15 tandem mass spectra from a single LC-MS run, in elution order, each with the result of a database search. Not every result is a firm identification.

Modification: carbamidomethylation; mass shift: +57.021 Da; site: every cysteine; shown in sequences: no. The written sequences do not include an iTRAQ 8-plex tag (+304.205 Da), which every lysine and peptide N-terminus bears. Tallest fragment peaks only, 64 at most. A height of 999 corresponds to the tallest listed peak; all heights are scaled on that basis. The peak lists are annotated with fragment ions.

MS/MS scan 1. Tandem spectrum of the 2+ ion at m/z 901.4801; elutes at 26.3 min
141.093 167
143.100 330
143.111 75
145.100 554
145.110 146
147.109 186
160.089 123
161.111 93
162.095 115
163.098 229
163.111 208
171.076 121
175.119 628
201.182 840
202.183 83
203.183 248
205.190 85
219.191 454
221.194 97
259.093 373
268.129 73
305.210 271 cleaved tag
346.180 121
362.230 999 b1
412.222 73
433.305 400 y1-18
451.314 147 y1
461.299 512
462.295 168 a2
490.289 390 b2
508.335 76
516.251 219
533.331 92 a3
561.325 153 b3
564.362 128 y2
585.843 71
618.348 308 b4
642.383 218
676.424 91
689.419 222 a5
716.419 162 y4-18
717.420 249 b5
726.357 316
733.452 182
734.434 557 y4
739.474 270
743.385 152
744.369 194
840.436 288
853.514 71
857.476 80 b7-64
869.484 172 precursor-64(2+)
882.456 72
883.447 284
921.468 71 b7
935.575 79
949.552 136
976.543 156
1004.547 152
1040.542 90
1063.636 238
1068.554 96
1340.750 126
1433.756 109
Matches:
1) GQAGVM[+15.9949]GFP[+15.9949]GP[+15.9949]K (40%)

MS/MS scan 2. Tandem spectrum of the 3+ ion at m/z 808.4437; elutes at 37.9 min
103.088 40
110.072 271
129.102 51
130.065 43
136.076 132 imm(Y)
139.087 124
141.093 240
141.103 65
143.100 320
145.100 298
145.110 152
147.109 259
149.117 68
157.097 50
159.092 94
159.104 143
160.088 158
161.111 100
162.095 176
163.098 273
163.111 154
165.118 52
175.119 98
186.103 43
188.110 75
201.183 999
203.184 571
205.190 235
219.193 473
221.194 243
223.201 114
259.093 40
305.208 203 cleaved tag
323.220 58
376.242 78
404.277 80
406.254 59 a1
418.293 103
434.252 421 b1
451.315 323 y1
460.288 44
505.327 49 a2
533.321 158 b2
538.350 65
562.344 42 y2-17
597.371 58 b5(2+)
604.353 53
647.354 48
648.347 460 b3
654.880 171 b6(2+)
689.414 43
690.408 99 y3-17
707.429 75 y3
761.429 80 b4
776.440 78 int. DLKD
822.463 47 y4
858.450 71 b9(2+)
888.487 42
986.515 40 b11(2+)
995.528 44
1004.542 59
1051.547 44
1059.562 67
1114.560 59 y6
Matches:
1) EVDLKDYEDQQK selected as M+1 (99%)

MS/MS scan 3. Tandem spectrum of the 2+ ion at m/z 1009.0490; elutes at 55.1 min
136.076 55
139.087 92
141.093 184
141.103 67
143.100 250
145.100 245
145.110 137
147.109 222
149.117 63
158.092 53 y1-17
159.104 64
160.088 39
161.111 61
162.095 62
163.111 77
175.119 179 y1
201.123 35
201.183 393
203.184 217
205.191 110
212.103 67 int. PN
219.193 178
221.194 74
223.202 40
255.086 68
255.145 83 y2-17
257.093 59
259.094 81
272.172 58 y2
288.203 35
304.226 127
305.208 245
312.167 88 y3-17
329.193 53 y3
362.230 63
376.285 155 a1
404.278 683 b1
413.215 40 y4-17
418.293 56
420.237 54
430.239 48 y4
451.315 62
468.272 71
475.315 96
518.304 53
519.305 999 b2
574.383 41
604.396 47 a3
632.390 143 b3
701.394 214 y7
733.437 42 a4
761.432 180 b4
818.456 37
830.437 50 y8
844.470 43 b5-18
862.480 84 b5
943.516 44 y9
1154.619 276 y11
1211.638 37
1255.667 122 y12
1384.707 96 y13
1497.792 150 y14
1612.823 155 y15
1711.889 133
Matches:
1) VDIETPNLEGTLTGPR selected as M+1 (99%)

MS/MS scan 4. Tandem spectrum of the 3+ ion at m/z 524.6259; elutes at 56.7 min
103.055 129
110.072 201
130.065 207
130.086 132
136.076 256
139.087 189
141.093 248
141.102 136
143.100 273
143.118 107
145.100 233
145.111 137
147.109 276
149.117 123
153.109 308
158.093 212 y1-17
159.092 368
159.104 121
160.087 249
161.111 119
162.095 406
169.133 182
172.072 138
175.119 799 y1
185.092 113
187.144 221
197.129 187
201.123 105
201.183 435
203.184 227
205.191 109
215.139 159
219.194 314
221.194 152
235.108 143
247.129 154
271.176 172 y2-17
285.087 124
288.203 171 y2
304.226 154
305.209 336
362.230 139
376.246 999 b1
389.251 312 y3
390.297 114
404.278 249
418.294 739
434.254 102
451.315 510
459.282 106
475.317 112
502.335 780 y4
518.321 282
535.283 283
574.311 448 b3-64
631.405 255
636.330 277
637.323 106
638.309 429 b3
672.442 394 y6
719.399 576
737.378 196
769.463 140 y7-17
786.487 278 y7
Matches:
1) AM[+15.9949]DFNGILTIR selected as M+1 (99%)

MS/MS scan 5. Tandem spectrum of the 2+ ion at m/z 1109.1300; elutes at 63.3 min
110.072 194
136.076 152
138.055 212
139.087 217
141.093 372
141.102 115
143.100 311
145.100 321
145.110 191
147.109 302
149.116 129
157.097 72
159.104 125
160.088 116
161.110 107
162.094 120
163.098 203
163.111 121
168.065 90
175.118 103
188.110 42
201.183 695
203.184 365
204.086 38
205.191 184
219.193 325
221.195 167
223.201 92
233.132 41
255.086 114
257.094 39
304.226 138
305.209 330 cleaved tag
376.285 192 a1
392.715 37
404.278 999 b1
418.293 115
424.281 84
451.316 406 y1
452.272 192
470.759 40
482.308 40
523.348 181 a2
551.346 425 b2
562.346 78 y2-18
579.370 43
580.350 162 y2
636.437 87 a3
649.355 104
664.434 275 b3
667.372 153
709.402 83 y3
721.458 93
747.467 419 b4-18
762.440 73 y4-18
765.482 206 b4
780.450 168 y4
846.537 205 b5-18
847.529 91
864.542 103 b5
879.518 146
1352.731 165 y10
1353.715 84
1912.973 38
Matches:
1) VFLTVPSLSSTAEEK selected as M+1 (99%)

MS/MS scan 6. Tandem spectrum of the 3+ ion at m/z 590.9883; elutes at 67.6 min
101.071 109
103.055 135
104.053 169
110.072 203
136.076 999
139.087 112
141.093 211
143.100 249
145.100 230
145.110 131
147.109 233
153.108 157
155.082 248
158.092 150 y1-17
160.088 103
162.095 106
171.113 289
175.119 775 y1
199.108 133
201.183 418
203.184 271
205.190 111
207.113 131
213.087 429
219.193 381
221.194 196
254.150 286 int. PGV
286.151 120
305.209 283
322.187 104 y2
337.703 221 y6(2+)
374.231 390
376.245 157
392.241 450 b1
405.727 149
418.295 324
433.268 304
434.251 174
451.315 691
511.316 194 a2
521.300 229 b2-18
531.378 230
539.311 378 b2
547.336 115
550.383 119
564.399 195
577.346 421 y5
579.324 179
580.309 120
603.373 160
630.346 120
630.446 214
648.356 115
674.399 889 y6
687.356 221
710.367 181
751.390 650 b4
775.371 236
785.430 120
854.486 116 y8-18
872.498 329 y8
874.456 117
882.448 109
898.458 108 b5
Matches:
1) SFPDFPTPGVVFR selected as M+1 (99%)

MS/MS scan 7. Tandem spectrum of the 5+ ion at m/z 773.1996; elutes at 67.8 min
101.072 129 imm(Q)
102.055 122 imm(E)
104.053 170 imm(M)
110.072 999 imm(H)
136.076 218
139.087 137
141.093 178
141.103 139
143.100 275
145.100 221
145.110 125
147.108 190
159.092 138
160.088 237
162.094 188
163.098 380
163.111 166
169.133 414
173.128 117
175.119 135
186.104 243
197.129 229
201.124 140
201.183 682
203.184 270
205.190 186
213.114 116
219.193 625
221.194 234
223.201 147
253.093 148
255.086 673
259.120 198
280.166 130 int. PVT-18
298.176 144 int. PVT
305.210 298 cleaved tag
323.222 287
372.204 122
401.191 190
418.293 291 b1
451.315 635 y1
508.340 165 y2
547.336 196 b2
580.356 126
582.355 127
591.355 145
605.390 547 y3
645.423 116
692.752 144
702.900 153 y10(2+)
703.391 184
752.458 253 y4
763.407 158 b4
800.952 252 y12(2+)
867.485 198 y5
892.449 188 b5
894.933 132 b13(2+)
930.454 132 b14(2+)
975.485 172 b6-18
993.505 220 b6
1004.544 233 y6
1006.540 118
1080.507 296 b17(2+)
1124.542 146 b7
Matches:
1) LESEETMVLEAHDAQGDVPVTVTVHDFPGK selected as M+3 (99%)

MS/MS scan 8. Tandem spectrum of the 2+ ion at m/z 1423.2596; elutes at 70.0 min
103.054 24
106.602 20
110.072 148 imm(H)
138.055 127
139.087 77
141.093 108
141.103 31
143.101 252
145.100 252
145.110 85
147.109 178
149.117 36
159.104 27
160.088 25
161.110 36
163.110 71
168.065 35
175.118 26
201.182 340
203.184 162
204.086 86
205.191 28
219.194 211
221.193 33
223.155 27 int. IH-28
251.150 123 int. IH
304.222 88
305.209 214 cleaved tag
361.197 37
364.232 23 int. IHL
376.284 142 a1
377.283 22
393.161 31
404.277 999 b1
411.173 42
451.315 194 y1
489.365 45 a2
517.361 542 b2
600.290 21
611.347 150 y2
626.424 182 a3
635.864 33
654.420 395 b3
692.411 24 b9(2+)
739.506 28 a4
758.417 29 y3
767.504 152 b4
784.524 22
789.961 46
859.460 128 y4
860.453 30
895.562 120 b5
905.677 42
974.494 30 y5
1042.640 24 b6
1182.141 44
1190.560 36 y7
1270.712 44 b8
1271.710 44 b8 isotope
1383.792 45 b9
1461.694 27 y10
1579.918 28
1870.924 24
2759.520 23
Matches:
1) VIHLQFNNIASITDDTFCK selected as M+1 (99%)

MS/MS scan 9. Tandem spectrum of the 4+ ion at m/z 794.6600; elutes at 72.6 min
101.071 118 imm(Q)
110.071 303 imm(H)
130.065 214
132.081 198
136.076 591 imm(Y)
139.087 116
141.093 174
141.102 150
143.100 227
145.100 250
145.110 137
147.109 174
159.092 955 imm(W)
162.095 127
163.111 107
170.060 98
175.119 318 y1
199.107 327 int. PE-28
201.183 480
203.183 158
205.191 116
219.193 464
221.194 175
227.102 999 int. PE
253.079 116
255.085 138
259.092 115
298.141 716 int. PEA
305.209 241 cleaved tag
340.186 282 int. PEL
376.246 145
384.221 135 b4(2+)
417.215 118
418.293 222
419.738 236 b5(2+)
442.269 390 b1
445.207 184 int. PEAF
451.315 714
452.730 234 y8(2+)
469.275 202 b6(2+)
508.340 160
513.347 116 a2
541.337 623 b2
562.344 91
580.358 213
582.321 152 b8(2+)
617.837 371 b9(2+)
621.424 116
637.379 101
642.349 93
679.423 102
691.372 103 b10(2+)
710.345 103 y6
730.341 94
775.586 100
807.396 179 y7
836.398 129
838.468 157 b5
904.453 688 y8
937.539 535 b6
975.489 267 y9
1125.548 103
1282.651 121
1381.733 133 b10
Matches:
1) HVPEAVPEAFPELYWQAPPSYLGDR selected as M+3 (98%)

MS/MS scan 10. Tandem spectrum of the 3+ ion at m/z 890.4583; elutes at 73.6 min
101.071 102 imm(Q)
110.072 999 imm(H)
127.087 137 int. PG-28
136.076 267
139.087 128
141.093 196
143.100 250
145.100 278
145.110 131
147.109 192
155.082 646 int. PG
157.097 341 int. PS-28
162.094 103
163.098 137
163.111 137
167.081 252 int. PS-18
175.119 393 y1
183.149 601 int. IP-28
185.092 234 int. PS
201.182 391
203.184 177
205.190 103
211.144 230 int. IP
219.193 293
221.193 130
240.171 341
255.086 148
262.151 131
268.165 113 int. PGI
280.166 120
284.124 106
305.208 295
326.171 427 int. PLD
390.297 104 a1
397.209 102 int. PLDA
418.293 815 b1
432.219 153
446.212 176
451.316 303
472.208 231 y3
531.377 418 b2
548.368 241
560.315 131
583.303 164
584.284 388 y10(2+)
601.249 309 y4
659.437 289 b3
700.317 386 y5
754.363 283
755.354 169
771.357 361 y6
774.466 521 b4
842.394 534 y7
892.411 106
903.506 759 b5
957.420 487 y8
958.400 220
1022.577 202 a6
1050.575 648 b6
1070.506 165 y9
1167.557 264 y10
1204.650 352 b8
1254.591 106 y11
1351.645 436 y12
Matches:
1) LLQDEFPGIPSPLDAAVECHR selected as M+1 (99%)

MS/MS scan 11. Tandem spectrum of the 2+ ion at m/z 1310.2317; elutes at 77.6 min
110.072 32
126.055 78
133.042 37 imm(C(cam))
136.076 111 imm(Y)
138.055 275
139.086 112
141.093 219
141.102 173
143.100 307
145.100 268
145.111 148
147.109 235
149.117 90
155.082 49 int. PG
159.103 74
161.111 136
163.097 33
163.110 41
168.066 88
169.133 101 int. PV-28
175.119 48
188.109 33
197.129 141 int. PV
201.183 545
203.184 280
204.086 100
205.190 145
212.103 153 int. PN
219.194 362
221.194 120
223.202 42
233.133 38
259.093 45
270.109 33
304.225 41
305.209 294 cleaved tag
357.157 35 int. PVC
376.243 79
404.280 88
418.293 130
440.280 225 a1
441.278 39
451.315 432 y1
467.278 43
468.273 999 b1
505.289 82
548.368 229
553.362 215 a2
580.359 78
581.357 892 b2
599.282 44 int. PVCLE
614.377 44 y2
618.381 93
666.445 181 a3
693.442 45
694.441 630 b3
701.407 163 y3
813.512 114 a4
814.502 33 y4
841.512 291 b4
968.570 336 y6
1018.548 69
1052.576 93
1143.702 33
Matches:
1) YLIFPNPVCLEPGISYK selected as M+1 (98%)

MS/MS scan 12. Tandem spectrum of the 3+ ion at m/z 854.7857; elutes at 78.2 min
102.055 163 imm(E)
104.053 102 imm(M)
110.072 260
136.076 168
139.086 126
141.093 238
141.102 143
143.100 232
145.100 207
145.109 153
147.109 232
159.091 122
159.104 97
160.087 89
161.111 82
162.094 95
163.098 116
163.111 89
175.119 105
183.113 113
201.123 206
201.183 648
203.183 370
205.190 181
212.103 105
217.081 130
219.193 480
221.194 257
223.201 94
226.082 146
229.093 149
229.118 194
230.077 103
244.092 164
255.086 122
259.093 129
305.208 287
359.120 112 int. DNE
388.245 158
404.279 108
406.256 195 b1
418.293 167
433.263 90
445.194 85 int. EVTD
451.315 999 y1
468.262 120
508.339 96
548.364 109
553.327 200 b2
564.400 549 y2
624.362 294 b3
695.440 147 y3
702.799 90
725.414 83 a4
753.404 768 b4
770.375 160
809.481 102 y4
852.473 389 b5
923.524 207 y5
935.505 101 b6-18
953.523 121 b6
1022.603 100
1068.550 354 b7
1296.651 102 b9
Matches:
1) TFAEVTDLDNEVNNMLK selected as M+1 (99%)

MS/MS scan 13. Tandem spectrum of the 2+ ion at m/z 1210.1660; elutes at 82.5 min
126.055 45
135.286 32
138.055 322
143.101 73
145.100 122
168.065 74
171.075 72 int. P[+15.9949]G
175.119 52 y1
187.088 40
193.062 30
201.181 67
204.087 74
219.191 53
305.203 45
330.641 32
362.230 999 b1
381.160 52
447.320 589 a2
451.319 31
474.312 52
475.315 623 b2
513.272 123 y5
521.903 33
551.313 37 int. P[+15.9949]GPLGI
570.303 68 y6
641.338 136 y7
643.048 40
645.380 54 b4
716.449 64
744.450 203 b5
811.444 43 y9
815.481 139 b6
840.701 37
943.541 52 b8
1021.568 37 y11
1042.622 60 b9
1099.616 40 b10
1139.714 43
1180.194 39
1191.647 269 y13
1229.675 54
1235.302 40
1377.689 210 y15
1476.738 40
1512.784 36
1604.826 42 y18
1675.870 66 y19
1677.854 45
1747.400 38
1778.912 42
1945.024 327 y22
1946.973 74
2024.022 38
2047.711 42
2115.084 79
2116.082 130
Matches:
1) GLP[+15.9949]GVAGAVGEP[+15.9949]GPLGIAGPP[+15.9949]GAR (70%)

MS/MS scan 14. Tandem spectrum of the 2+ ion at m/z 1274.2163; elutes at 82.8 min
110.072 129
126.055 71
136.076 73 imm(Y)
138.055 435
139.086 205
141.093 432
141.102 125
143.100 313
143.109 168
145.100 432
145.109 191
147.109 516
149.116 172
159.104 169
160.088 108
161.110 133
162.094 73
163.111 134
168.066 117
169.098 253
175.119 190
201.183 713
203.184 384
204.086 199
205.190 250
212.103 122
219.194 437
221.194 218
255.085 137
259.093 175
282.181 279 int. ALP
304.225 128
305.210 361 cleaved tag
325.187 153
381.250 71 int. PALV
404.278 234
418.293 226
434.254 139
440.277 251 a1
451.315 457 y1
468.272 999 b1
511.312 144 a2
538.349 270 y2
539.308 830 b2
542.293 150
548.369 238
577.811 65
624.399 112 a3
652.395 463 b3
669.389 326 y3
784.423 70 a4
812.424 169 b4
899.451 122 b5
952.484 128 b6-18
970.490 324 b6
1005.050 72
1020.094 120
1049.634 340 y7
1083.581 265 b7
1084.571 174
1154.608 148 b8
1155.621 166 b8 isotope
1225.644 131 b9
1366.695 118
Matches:
1) YAICSALAASALPALVMSK selected as M+2 (99%)

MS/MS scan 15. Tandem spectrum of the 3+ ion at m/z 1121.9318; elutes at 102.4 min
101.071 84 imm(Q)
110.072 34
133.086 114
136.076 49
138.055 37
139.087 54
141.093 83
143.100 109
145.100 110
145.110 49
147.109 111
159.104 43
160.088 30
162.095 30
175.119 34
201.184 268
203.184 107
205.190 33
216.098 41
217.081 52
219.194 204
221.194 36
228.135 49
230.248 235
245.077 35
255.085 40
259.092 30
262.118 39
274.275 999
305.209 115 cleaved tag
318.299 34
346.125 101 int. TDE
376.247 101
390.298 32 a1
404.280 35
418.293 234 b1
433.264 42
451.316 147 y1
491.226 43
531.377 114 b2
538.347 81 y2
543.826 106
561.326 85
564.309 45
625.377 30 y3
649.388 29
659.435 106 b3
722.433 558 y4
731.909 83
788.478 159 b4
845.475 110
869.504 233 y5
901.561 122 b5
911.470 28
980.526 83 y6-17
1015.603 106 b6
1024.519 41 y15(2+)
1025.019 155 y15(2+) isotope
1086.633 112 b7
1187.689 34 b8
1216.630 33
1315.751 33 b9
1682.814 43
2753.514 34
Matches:
1) LLQELNATQFNITDEIMSQFPSSK selected as M+1 (95%)

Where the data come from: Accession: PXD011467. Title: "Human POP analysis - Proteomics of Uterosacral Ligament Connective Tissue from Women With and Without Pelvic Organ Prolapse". The sample was taken from Homo sapiens. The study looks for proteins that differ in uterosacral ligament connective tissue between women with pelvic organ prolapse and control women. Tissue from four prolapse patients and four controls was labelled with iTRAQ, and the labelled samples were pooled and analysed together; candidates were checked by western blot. Experimental condition: material: uterosacral ligament connective tissue. The digest was prepared with trypsin. Instrument for these spectra: Q Exactive.